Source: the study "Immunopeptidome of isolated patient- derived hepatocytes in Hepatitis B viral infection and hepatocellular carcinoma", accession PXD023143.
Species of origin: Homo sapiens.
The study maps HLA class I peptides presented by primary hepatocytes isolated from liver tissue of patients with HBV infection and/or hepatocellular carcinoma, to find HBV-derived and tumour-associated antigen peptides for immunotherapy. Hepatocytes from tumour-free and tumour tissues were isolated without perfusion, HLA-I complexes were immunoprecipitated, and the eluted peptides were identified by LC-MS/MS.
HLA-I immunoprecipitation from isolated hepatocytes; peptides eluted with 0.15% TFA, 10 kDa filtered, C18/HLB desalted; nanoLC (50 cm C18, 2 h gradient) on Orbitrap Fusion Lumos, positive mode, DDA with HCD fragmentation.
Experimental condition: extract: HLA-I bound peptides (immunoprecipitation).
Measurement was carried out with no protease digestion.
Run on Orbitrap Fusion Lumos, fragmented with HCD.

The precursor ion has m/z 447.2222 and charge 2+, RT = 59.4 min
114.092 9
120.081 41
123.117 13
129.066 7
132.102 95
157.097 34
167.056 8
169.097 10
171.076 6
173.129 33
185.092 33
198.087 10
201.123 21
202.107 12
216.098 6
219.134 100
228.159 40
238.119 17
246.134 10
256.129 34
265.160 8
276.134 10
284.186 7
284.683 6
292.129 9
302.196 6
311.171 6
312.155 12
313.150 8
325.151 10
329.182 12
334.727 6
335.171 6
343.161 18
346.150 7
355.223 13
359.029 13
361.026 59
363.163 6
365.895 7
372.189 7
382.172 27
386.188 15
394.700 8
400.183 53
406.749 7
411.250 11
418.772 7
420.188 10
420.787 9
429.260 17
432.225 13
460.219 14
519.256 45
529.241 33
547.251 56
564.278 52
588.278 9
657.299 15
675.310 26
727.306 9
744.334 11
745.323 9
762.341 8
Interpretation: SPASGFQSL (0.99)
Mods: none; Chemical formula: C39H60N10O14; Theoretical neutral mass: 892.4290 Da; Precursor error: +0.9 ppm; Share of listed intensity explained: 64%; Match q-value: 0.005; Residues the ladder does not order: S1-P2
Fragment matches:
mz,ion
114.092,y1-H2O
120.081,F immonium
132.102,y1
157.097,a2
169.097,int. PA
185.092,b2
198.087,int. QS-H2O
201.123,y2-H2O
216.098,int. QS
219.134,y2
238.119,b3-H2O
256.129,b3
276.134,int. FQ
292.129,int. SGF
313.150,int. PASG
325.151,b4-H2O
329.182,y3-H2O
343.161,b4
372.189,a5
382.172,b5-H2O
400.183,b5
420.188,int. SGFQ
460.219,int. PASGF
519.256,a6
529.241,b6-H2O
547.251,b6
588.278,int. PASGFQ
657.299,b7-H2O
675.310,b7
744.334,b8-H2O
762.341,b8